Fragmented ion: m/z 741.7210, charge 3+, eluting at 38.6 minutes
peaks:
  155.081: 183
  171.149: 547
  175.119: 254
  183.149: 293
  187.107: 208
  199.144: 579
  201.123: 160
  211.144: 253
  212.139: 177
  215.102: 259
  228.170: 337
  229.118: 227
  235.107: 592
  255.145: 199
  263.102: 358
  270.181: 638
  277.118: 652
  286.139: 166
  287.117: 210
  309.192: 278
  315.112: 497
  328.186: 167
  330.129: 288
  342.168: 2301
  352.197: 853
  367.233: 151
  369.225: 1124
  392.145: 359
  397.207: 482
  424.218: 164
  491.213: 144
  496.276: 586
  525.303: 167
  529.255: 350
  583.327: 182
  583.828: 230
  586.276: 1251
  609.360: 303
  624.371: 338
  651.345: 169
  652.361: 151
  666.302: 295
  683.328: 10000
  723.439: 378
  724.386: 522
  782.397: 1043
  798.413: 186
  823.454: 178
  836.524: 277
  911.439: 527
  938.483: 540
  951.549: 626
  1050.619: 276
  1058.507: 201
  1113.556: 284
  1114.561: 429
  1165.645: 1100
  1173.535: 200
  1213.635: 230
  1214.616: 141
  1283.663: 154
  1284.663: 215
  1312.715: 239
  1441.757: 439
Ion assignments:
int PG: 155.081
y1: 175.119
int DV-CO: 187.107
int EV-CO: 201.123
b2-NH3: 211.144
int DV: 215.102
b2: 228.170
int EV: 229.118
int DF-CO: 235.107
y2-NH3: 255.145
int DF: 263.102
int FE: 277.118
int GEV: 286.139
int PGC(cam): 315.112
int VID: 328.186
int DVD: 330.129
y6^2: 342.168
y3-NH3: 352.197
y3: 369.225
int DFE: 392.145
int PLGE: 397.207
int VDFE: 491.213
int PLGEV: 496.276
y4: 529.255
b11^2: 583.327
b11^2 iso1: 583.828
y5: 586.276
int PLGEVI: 609.360
b6: 624.371
y6-NH3: 666.302
y6: 683.328
b7: 723.439
y7: 782.397
b8: 836.524
y8: 911.439
b9: 951.549
b10: 1050.619
y9: 1058.507
b11: 1165.645
y10: 1173.535
b12: 1312.715
b13: 1441.757
Proposed sequence: VKPLGEVIDVDFEVPGC(cam)PPR, probability 0.99
Modified residues: carbamidomethylation on C17
Elemental formula: C100H159N25O30S
Monoisotopic mass: 2222.1405 Da
Mass error: +0.3 ppm
Explained intensity: 82%
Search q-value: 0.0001
Protein: F420-non-reducing hydrogenase subunit G (mvhG, Q50782)

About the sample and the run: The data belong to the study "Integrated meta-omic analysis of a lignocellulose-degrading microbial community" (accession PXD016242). Recorded for this sample: organism: SEM1b microbial consortium (Ruminiclostridium thermocellum, Coprothermobacter proteolyticus, Methanothermobacter thermautotrophicus and others); material: cells from culture; medium: spruce cellulose medium; time: 13 h. Enzyme used for proteolysis: trypsin. Spectra from Q Exactive, fragmentation method HCD.